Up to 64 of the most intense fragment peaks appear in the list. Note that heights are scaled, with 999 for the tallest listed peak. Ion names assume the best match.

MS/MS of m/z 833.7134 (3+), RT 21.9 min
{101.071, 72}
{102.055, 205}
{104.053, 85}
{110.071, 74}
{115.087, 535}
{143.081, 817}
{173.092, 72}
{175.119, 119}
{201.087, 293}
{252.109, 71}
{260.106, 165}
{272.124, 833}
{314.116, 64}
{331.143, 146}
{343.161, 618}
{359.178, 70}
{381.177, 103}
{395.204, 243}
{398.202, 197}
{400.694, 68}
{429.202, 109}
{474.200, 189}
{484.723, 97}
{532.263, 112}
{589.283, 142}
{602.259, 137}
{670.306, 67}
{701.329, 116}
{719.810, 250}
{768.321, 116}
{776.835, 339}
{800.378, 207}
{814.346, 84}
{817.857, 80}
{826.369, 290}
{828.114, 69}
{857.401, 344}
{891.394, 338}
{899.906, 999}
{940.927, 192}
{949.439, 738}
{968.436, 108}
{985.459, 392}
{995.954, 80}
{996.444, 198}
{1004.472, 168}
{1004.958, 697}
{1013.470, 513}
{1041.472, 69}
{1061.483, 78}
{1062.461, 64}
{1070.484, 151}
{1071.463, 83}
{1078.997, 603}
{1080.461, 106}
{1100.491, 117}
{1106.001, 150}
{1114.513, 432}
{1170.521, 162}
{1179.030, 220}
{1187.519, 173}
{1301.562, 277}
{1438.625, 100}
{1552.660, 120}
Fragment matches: 101.071 = Imm-Q | 102.055 = Imm-E | 104.053 = Imm-M | 110.071 = Imm-H | 115.087 = a2 | 143.081 = b2 | 173.092 = AE-28 internal | 175.119 = y1 | 201.087 = AE internal | 252.109 = NH internal | 260.106 = MQ internal | 272.124 = b3 | 331.143 = AMQ internal | 343.161 = b4 | 359.178 = MQV internal | 395.204 = y3 | 400.694 = y7(2+) | 429.202 = y8(2+) | 474.200 = b5 | 484.723 = y9-17(2+) | 532.263 = y4 | 589.283 = y5 | 602.259 = b6 | 701.329 = b7 | 719.810 = y13(2+) | 768.321 = y14-17(2+) | 776.835 = y14(2+) | 800.378 = y7 | 817.857 = y15-17(2+) | 826.369 = y15(2+) | 857.401 = y8 | 891.394 = y16-17(2+) | 899.906 = y16(2+) | 940.927 = y17-17(2+) | 949.439 = y17(2+) | 968.436 = y9-17 | 985.459 = y9 | 1004.472 = y18-18(2+) | 1004.958 = y18-17(2+) | 1013.470 = y18(2+) | 1070.484 = y19-17(2+) | 1078.997 = y19(2+) | 1100.491 = y10 | 1106.001 = y20-17(2+) | 1114.513 = y20(2+) | 1170.521 = y21-17(2+) | 1179.030 = y21(2+) | 1187.519 = y11 | 1301.562 = y12 | 1438.625 = y13 | 1552.660 = y14
Shortlist:
  AAEAMQVFVNHNSDQGPNGHGYR: very high, 99%
Mods: none
Monoisotopic mass: 2498.1146 Da
Precursor error: +1.5 ppm
Bonds covered: 19 of 22
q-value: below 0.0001
From protein: Hyalurononglucosaminidase (Amuc_0052, B2ULA9)
Residues whose order the peaks leave open: P17-N18, G21-Y22

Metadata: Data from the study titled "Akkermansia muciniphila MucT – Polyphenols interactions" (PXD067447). The biological material was derived from Akkermansia muciniphila ATCC BAA-835. Conditions of this sample: strain: MucT (ATCC BAA-835); material: cells; medium: basal medium; treatment: vehicle control; time: 12 h. The protease used was trypsin. Mass spectrometer Orbitrap Exploris 480, fragmentation HCD.